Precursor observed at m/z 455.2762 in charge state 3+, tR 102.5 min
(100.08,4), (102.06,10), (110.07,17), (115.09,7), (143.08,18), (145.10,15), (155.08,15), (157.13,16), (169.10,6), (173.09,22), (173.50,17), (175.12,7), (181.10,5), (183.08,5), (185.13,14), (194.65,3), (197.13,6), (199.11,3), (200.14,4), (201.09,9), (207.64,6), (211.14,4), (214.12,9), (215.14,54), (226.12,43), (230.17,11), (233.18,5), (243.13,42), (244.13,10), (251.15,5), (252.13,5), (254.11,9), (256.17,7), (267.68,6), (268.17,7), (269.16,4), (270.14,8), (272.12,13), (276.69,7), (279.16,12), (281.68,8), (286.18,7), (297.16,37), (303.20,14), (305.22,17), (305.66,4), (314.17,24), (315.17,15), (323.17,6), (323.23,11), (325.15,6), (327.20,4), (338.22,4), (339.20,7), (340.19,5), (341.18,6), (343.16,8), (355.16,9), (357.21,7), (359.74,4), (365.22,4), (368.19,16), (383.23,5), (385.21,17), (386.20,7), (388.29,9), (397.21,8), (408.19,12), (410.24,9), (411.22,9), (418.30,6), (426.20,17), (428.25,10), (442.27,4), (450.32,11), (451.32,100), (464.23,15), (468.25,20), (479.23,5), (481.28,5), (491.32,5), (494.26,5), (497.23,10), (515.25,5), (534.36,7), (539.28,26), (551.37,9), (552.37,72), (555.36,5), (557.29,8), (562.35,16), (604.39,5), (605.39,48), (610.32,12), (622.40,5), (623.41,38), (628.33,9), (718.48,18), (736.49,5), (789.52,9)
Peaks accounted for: 451.32 is y1 +K(tmtpro), 552.37 is y2 +T, 276.69 is y2^2, 623.41 is y3 +A, 736.49 is y4 +L, 243.13 is b2 +LE, 314.17 is b3 +A, 385.21 is b4 +A, 557.29 is b6 +AT, 628.33 is b7 +A, 534.36 is y2-H2O, 267.68 is y2-H2O^2, 605.39 is y3-H2O, 303.20 is y3-H2O^2, 718.48 is y4-H2O, 359.74 is y4-H2O^2, 789.52 is y5-H2O, 539.28 is b6-H2O, 610.32 is b7-H2O, 215.14 is a2, 286.18 is a3, 357.21 is a4, 115.09 is int. AA-CO, 143.08 is int. AA, 145.10 is int. AT-CO, 155.08 is int. AT-H2O, 157.13 is int. AL-CO, 173.09 is int. AT, 183.08 is int. EA-H2O, 185.13 is int. AL, 201.09 is int. EA, 214.12 is int. AAA, 226.12 is int. AAT-H2O, 244.13 is int. AAT, 254.11 is int. EAA-H2O, 256.17 is int. ALA, 272.12 is int. EAA, 315.17 is int. AAAT, 343.16 is int. EAAA, 102.06 is imm(E), 305.22 is whole tag
Top candidate: LEAAATALATK(tmtpro)
Assignment confidence: very strong
Precursor mass error: +1.8 ppm
Matched intensity: 62%
Cleavages seen: 8 of 10
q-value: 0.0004
Protein: Large ribosomal subunit protein uL4 (Rpl4, Q9D8E6)
Observed mass: 1362.807 Da

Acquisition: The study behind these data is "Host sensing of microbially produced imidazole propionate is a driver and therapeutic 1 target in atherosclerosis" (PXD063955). The sample was sourced from Mus musculus. Enzyme: trypsin. Mass spectrometer: Orbitrap Fusion. Fragmentation method: HCD.